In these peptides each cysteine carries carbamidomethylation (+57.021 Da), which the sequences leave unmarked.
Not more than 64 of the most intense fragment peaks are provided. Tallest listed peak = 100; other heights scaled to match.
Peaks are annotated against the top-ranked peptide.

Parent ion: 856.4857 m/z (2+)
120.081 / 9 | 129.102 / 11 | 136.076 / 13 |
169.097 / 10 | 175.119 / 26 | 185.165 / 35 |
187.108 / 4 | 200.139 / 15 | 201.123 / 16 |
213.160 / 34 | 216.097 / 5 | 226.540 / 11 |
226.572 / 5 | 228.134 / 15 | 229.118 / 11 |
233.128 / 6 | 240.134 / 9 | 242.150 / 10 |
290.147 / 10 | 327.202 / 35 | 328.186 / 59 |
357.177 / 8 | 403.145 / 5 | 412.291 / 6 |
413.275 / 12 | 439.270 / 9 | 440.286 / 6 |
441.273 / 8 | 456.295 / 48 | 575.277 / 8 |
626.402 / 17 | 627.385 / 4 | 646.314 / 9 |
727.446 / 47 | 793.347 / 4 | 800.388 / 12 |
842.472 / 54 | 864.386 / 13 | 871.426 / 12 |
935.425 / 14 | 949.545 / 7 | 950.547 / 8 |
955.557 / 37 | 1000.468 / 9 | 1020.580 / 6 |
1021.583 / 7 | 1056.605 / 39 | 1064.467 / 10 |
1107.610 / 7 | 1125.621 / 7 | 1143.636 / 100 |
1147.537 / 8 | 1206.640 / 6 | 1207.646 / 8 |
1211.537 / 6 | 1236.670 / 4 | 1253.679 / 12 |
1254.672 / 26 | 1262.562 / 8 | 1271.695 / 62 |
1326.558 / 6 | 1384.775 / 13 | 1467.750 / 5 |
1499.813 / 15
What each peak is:
- 169.10: PA internal
- 175.12: y1
- 185.17: a2
- 201.12: LN(deam)-CO internal
- 213.16: b2
- 216.10: QS internal
- 229.12: LN(deam) internal
- 242.15: IQ internal
- 328.19: b3
- 357.18: N(deam)IQ internal
- 413.28: a4
- 439.27: y4-NH3
- 441.27: b4
- 456.30: y4
- 626.40: y6
- 727.45: y7
- 842.47: y8
- 955.56: y9
- 1056.61: y10
- 1125.62: y11-H2O
- 1143.64: y11
- 1253.68: y12-H2O
- 1254.67: y12-NH3
- 1271.70: y12
- 1384.78: y13
- 1499.81: y14
Candidate: VLN(deam)IQSTIDTGLPAIR
ID confidence: 50%
Could also be: VLN(deam)IQSTIDTGLPALR (prob. 50%)
Observed mass: 1710.957 Da

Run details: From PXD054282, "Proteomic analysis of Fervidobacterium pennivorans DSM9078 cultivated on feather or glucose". The sample is from Fervidobacterium pennivorans DSM 9078. Conditions of this sample: strain: DSM 9078; genome: CP003260. Cleaved with trypsin. Spectra from Orbitrap Exploris 480.